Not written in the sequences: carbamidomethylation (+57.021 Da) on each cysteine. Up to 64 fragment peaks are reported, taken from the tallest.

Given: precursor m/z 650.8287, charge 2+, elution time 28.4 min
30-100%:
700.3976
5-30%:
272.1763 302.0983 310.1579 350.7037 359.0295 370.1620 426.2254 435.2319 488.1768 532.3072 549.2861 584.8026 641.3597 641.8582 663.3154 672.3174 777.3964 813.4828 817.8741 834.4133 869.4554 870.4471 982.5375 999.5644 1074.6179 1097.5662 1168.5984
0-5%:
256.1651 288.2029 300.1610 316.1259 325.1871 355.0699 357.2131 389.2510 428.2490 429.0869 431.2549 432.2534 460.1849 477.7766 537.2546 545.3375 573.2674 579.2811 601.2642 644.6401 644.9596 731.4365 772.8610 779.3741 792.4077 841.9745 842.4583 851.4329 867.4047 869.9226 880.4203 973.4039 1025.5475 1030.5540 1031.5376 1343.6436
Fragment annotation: y6+ (700.3976) | y7+ (813.4828) | b3+ (302.0983) | b4+ (488.1768) | y8+ (999.5644) | y8-NH3+ (982.5375) | y10-NH3++ (584.8026) | y10-NH3+ (1168.5984) | y6++ (350.7037) | b5+ (601.2642) | y3+ (389.2510) | a4+ (460.1849) | a5+ (573.2674) | y2+ (288.2029) | b7-H2O+ (779.3741)
Candidates: {"DGEWLPVDTLR": "99%"}
Modified residues: none | Chemical formula: C58H89N15O19 | Monoisotopic mass: 1299.6459 Da | Precursor mass error: -2.4 ppm | Explained intensity: 44% | Bond coverage: 5 of 10 | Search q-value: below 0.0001 | Order not fixed by the main ion series: D1-E3, P6-D8, L10-R11

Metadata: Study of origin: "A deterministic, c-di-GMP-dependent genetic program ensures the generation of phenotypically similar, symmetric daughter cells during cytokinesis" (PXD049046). Sample organism: Myxococcus xanthus. The proteins were cleaved with trypsin. Fragmentation: HCD; instrument: Orbitrap Exploris 480.